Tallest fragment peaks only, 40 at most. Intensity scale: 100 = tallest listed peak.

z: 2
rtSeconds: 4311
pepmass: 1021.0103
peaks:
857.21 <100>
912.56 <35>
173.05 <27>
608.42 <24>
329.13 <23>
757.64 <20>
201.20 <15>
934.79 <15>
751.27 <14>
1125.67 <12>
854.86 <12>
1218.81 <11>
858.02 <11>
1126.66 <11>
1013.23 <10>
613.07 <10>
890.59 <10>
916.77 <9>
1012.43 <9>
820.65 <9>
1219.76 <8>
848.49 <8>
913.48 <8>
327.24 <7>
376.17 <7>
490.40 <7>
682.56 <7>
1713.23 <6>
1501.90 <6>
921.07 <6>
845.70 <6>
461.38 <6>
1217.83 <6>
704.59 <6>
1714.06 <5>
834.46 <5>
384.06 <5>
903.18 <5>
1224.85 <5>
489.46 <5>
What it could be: {"SIQPDYLVC[+57.0215]LEDGRTFK": "fairly confident"}
Formula: C90H141N23O29S
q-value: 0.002
Observed mass: 2040.006 Da
Ions assigned:
| m/z | ion |
|---|---|
| 173.05 | a2 |
| 201.20 | b2 |
| 329.13 | b3 |
| 608.42 | y5 |
| 613.07 | y10²⁺ |
| 704.59 | b6 |
| 751.27 | y12²⁺ |
| 834.46 | y7-H2O |
| 857.21 | y14²⁺ |
| 916.77 | b8 |
| 921.07 | y15²⁺ |
| 1125.67 | y9 |
| 1126.66 | y9 iso1 |
| 1224.85 | y10 |

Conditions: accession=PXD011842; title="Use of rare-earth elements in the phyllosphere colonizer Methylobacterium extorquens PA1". Material from Methylorubrum extorquens PA1 was analysed. Enzyme used for proteolysis: trypsin. The spectra come from Orbitrap Fusion, and fragmentation was by HCD. The fragment scans are low resolution (about ±0.5 m/z).